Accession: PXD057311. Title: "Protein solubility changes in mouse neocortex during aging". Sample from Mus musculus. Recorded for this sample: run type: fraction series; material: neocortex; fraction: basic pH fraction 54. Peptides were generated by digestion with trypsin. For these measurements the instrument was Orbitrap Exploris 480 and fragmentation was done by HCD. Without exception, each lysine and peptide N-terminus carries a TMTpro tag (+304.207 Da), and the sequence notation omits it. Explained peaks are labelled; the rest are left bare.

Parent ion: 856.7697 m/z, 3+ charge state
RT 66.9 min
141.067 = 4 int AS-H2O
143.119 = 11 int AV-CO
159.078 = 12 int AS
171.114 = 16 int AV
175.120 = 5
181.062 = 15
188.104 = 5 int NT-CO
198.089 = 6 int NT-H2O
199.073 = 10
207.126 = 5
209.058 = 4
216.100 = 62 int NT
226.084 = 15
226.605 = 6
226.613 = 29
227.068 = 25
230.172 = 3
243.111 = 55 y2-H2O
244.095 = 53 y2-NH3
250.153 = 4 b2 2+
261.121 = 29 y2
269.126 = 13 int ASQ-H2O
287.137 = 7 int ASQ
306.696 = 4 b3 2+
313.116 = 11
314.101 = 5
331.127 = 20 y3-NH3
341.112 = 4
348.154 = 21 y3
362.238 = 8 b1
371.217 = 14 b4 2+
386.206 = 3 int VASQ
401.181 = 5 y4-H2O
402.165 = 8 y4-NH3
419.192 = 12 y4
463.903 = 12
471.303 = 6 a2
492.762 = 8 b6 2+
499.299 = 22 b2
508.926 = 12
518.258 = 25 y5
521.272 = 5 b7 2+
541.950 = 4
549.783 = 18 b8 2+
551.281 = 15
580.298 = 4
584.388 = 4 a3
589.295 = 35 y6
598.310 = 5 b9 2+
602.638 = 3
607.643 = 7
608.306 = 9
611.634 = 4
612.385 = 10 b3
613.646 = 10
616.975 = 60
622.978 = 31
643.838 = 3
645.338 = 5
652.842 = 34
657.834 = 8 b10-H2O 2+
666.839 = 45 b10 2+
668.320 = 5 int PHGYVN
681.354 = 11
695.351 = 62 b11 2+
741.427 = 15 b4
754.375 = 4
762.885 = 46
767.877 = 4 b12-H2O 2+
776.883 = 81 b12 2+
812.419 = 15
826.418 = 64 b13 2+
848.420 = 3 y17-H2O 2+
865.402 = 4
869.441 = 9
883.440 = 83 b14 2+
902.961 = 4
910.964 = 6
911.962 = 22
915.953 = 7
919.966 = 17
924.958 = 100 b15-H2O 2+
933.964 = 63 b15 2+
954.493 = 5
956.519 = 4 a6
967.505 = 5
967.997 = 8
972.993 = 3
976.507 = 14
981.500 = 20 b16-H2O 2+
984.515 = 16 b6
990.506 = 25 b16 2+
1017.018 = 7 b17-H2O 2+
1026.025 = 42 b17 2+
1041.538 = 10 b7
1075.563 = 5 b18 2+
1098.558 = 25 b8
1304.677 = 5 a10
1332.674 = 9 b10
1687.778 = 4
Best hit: GHLENEGGPHGYVNTLAVASQN
Chance of being right: 99%
Could also be: none in contention
Elemental formula: C104[13C]7H171N31[15N]2O37
Monoisotopic mass: 2567.2689 Da
Precursor mass error: +7.1 ppm
Explained intensity: 69%
Bond coverage: 19 of 21
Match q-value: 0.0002
Species: Mus musculus
Neutral mass: 2567.287 Da